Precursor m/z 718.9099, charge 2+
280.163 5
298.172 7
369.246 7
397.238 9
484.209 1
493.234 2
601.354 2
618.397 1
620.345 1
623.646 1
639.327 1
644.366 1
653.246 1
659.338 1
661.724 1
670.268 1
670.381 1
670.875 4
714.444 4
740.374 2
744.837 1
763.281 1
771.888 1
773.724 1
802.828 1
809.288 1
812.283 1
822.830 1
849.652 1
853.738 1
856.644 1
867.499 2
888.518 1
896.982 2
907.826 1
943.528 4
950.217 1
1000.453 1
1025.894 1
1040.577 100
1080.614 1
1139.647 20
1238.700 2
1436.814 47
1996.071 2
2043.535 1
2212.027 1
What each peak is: 601.35: y(5), 714.44: y(6) +L, 943.53: y(9) +GGD, 1040.58: y(10) +P, 1139.65: y(11) +V, 1238.70: y(12) +V, 670.38: y(13)^2 +T, 298.17: b(3) +PTV, 397.24: b(4) +V, 280.16: b(3)-H2O, 369.25: a(4), 1436.81: precursor
Candidate sequences: {"PTVVPGGDLAKVQR": 0.99}
Modifications: none; Theoretical neutral mass: 1435.8147 Da; Error: -6.6 ppm; Share of listed intensity explained: 81%; Bond coverage: 7 of 13; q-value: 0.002; Residues whose order the peaks leave open: G6-D8, A10-R14

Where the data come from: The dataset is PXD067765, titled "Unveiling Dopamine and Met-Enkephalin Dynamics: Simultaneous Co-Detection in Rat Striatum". The biological material was derived from Rattus norvegicus. Conditions of this sample: material: striatal slice releasate; extract: C18 microbead capture. No protease step here; the peptides were measured undigested. Measurements were performed with timsTOF Pro 2 as the instrument.